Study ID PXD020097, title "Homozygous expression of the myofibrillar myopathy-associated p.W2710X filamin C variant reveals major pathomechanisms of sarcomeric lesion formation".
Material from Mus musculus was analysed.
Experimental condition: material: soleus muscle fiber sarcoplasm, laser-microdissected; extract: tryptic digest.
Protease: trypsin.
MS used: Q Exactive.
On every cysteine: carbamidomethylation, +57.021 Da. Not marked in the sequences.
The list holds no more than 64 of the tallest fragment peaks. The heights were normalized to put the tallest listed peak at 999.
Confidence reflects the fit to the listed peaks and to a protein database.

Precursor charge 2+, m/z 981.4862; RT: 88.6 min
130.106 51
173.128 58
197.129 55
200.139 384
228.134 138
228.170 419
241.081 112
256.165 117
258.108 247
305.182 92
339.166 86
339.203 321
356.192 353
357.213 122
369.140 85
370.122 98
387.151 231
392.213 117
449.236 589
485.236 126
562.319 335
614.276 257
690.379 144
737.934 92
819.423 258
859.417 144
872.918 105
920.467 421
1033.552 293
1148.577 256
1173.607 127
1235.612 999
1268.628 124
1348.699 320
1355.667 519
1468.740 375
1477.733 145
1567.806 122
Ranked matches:
- NLQEEISDLTEQLGSTGK | confident, 99%
Modifications: none
Explained intensity: 68%
Taxon: Mus musculus
Observed mass: 1960.958 Da
Interpreted peaks:
130.106 51 [unknown]
173.128 58 [unknown]
197.129 55 [unknown]
200.139 384 [a(2)]
228.134 138 [b(2)]
228.170 419 [unknown]
241.081 112 [unknown]
256.165 117 [unknown]
258.108 247 [QE internal]
305.182 92 [y(3)]
339.166 86 [b(3)-NH3]
339.203 321 [unknown]
356.192 353 [b(3)]
357.213 122 [unknown]
369.140 85 [QEE-H2O internal]
370.122 98 [unknown]
387.151 231 [QEE internal]
392.213 117 [y(4)]
449.236 589 [y(5)]
485.236 126 [b(4)]
562.319 335 [y(6)]
614.276 257 [b(5)]
690.379 144 [y(7)]
737.934 92 [unknown]
819.423 258 [y(8)]
859.417 144 [y(16)-NH3^2+]
872.918 105 [unknown]
920.467 421 [y(9)]
1033.552 293 [y(10)]
1148.577 256 [y(11)]
1173.607 127 [unknown]
1235.612 999 [y(12)]
1268.628 124 [unknown]
1348.699 320 [y(13)]
1355.667 519 [unknown]
1468.740 375 [unknown]
1477.733 145 [y(14)]
1567.806 122 [unknown]